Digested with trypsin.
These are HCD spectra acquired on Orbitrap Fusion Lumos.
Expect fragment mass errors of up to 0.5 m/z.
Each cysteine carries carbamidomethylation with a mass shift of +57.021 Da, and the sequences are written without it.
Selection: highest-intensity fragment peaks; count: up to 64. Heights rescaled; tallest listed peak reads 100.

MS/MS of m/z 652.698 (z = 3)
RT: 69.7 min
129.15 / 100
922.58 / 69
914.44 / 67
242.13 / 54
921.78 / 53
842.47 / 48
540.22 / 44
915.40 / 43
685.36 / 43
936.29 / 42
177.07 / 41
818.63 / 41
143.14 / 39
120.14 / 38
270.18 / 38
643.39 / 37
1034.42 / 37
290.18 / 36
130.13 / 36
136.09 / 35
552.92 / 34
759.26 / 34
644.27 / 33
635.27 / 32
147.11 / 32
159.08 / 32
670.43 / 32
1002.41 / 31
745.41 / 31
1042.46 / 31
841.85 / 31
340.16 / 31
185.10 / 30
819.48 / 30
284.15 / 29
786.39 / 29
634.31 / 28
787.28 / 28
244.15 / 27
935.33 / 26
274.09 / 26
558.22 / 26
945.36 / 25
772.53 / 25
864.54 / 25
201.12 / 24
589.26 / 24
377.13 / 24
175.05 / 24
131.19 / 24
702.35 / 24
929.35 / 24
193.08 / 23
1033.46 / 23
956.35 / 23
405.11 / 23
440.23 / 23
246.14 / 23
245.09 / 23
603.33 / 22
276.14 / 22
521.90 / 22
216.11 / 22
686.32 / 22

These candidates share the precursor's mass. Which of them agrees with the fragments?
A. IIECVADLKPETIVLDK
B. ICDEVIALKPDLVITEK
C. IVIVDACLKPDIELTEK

Which one? B, ICDEVIALKPDLVITEK. Count the b and y ions that match: 9 for A, 13 for B and 6 for C.

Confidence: near certain
Peak assignments: 147.11 -> y1; 276.14 -> y2; 377.13 -> y3; 589.26 -> y5; 702.35 -> y6; 670.43 -> y12++; 842.47 -> y15++; 921.78 -> y16++; 274.09 -> b2; 129.15 -> y1-H2O; 246.14 -> a2; 521.90 -> y9++ or b9++; 914.44 -> y8 or b8; 1042.46 -> b9 or y9